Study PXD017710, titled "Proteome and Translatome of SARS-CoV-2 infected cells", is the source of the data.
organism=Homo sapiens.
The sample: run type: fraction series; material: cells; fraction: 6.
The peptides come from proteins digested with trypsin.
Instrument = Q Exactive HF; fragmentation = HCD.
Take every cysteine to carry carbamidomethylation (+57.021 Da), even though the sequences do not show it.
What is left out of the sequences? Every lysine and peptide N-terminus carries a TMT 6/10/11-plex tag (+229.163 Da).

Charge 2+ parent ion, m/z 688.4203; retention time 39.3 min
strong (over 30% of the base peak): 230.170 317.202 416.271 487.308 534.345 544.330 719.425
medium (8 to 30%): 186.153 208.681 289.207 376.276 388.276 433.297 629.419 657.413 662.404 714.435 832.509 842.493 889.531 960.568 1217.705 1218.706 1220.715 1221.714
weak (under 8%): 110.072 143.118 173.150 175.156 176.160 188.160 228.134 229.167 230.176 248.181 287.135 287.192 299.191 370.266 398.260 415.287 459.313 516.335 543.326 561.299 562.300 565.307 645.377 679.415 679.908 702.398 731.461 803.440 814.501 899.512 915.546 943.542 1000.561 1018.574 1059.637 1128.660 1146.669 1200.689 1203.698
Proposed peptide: SVAGIGQTGK
Match confidence: 99%
Precursor error: +1.7 ppm | Cleavages seen: 9 of 9 | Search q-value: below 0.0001 | From protein: Scavenger receptor class B member 1 (SCARB1, Q8WTV0) | Position in protein: 396-405 | Residues whose order the peaks leave open: none
Peak labels:
376.276: y1
433.297: y2
534.345: y3
662.404: y4
719.425: y5
832.509: y6
889.531: y7
960.568: y8
1059.637: y9
317.202: b1
416.271: b2
487.308: b3
544.330: b4
657.413: b5
714.435: b6
842.493: b7
943.542: b8
1000.561: b9
415.287: y2-18
516.335: y3-18
645.377: y4-17
702.398: y5-17
814.501: y6-18
398.260: b2-18
289.207: a1
388.276: a2
459.313: a3
629.419: a5
915.546: a8
679.415: precursor-18(2+)
679.908: precursor-17(2+)
228.134: int VAG
287.135: int GQT
230.170: cleaved tag